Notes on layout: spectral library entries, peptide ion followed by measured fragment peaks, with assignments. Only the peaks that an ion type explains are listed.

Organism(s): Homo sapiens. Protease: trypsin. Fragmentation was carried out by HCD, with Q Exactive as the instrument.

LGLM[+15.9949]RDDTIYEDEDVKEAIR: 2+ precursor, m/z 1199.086
- 175.119; 4 y1
- 359.240; 4 y3
- 488.282; 1 y4
- 616.377; 1 y5
- 638.361; 2 b6-CH4SO
- 702.358; 2 b6
- 715.445; 11 y6
- 753.387; 4 b7-CH4SO
- 817.386; 5 b7
- 830.473; 2 y7
- 959.514; 9 y8
- 1074.541; 3 y9
- 1167.081; 100 parent-CH4SO++
- 1190.077; 6 parent-H2O++
- 1190.575; 11 parent-NH3++
- 1323.630; 1 b11
- 1366.643; 1 y11
- 1374.652; 4 b12-CH4SO
- 1438.652; 3 b12
- 1580.778; 5 y13
- 1618.720; 3 b14-CH4SO
- 1682.719; 3 b14
- 1695.808; 2 y14
Probability correct: 99%